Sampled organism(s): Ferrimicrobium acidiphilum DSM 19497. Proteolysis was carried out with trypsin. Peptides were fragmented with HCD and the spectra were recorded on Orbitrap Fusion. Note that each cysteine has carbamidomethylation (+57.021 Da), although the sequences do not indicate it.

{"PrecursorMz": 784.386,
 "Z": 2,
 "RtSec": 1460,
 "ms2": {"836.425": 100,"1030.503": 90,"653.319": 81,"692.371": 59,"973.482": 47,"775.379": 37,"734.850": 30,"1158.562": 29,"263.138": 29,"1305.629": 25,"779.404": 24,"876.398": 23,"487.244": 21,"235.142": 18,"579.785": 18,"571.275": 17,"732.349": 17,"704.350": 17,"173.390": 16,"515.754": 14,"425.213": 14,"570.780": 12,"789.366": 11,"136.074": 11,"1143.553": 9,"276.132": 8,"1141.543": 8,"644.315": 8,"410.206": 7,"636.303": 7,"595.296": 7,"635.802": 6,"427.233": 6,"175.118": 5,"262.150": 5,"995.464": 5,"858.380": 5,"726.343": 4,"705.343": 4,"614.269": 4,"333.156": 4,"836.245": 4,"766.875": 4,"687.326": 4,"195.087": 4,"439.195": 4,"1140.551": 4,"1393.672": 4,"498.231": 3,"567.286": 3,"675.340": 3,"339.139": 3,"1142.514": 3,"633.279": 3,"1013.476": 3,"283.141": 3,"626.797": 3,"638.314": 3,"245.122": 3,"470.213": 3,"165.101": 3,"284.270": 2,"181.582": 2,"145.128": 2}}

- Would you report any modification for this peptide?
  None to report.

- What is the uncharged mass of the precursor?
  1566.757 Da; that is (m/z − 1.00728) times 2.

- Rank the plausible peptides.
  1. VYFQGHGSPGIYSR - firm

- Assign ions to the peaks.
  imm. Y	136.07
y1	175.12
internal GH	195.09
a2	235.14
y2-NH3	245.12
y2	262.15
b2	263.14
internal FQ	276.13
internal FQG	333.16
internal GHGS	339.14
b3	410.21
y3	425.21
internal YFQ	439.20
internal FQGH	470.21
y9++	487.24
y10++	515.75
y11-H2O++	570.78
y11-NH3++	571.28
y11++	579.79
y12-H2O++	644.32
y12++	653.32
y6-NH3	675.34
y6	692.37
a6	704.35
y13-NH3++	726.34
b6	732.35
y13++	734.85
precursor-H2O++	775.38
y7	779.40
b7	789.37
y8	836.43
b8-H2O	858.38
b8	876.40
y9	973.48
y10-NH3	1013.48
y10	1030.50
y11-H2O	1140.55
y11-NH3	1141.54
b11	1143.55
y11	1158.56
y12	1305.63

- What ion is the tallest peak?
  The ion y8 gives the peak at m/z 836.425; it corresponds to the last 8 residues (GSPGIYSR), charge 1+.

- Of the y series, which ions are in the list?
  y1, y2, y3, y6, y7, y8, y9, y10, y11, y12 and y13.